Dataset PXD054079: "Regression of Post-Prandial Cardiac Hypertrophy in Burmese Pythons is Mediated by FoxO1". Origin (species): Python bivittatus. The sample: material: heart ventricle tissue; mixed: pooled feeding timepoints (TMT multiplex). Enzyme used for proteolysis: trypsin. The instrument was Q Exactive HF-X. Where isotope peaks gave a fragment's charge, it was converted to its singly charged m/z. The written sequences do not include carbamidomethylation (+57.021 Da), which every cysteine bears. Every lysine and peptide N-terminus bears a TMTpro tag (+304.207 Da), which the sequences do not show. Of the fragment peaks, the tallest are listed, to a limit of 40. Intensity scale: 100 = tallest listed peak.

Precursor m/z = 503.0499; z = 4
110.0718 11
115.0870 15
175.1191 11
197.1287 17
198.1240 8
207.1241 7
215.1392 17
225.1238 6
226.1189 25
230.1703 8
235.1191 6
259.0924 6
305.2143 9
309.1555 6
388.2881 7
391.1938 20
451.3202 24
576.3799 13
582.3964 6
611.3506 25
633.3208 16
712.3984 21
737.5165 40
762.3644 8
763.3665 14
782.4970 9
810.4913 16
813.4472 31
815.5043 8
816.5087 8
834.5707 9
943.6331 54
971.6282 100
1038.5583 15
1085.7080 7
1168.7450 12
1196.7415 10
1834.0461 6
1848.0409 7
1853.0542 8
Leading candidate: KPHPQTTCK (almost certain)
Monoisotopic mass: 2008.1710 Da
Bonds covered: 7 of 8
From protein: Complement factor B-like (LOC103064663, A0A9F2WJ19)
Residues: 131-139
Protein's organism: Python bivittatus
Neutral mass: 2008.170 Da
Stretches of unproven order: P4-Q5
Annotated peaks: y1 +K 451.3202, y2 +C 611.3506, y3 +T 712.3984, y4 +T 813.4472, y6 +PQ 1038.5583, b1 +K 737.5165, b2 +P 834.5707, b3 +H 971.6282, b5 +PQ 1196.7415, a3 943.6331, a5 1168.7450, internal PQ-28 198.1240, internal PH-28 207.1241, internal PQ 226.1189, internal PH 235.1191, immonium H 110.0718, tag ion 305.2143